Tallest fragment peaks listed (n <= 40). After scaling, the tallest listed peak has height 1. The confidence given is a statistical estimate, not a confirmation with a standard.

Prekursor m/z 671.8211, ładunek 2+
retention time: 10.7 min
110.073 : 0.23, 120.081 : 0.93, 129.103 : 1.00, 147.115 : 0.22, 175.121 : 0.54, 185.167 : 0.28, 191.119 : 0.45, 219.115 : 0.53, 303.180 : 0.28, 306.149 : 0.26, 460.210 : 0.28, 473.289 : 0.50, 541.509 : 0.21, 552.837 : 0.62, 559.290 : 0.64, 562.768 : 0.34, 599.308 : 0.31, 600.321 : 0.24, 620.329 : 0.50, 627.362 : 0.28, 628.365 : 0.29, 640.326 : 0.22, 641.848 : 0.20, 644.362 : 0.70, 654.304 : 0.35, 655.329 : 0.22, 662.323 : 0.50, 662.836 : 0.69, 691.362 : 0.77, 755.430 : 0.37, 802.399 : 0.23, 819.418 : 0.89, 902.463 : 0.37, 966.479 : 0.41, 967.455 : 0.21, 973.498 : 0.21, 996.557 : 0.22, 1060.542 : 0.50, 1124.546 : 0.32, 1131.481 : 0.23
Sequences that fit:
1. FASAM[Oxidation]QAM[Oxidation]GIQR, 0.99
Mods: oxidation on M5 and oxidation on M8 | Molecular formula: C55H91N17O18S2 | Theoretical neutral mass: 1341.6169 Da | Precursor error: +8.0 ppm | Share of listed intensity explained: 45% | Cleavages seen: 8 of 11 | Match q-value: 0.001 | Organism: Acididesulfobacillus acetoxydans | Precursor neutral mass: 1341.628 Da | Residues whose order the peaks leave open: F1-A2, A4-M5, G9-I10
Matched peaks:
120.081	imm F
175.121	y_1
191.119	a_2
219.115	b_2
303.180	y_2
306.149	b_3
473.289	y_4
562.768	y_10^2+
620.329	y_5
627.362	y_6-CH4SO
691.362	y_6
802.399	y_7-NH3
819.418	y_7
902.463	y_8-CH4SO
973.498	y_9-CH4SO
1124.546	y_10

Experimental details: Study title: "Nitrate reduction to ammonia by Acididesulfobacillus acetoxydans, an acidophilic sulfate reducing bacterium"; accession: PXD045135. Species of origin: Acididesulfobacillus acetoxydans. Experimental condition: strain: DSM 29876; material: cells; medium: anoxic basal medium with glycerol and yeast extract; time: mid-exponential phase; treatment: sulfate as electron acceptor (20 mM sulfate). Proteins were proteolysed with trypsin. Data were collected with HCD fragmentation on Orbitrap Exploris 480.